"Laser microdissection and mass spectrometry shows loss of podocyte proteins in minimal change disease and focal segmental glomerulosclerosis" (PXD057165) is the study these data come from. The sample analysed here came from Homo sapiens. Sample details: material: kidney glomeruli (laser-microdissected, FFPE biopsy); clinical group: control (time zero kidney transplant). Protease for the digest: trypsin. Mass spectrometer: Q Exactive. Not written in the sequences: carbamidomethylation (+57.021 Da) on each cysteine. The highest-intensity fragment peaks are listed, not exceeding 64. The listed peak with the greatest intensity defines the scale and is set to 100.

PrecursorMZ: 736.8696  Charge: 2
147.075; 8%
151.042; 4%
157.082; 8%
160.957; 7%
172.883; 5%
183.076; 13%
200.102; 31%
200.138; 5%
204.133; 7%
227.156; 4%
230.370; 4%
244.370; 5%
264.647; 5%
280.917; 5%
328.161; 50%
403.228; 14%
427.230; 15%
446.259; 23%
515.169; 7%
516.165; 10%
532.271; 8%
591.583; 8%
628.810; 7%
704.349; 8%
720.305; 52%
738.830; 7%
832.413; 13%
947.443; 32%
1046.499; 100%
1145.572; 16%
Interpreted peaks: 403.228 [y4], 532.271 [y5 +E], 704.349 [y7 +AT], 832.413 [y8 +Q], 947.443 [y9 +D], 1046.499 [y10 +V], 1145.572 [y11 +V], 200.102 [b2 +AQ], 328.161 [b3 +Q], 427.230 [b4 +V], 628.810 [y12-NH3²⁺], 183.076 [b2-NH3]
What it could be:
  AQQVVDQATEAGQK | 0.99
Mass error: -1.4 ppm | Matched intensity: 64% | Bonds covered: 8 of 13 | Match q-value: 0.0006 | Protein: Adipogenesis regulatory factor (ADIRF, Q15847) | Location: 28-41 | Precursor neutral mass: 1471.725 Da | Cleavage: one end was not made by the enzyme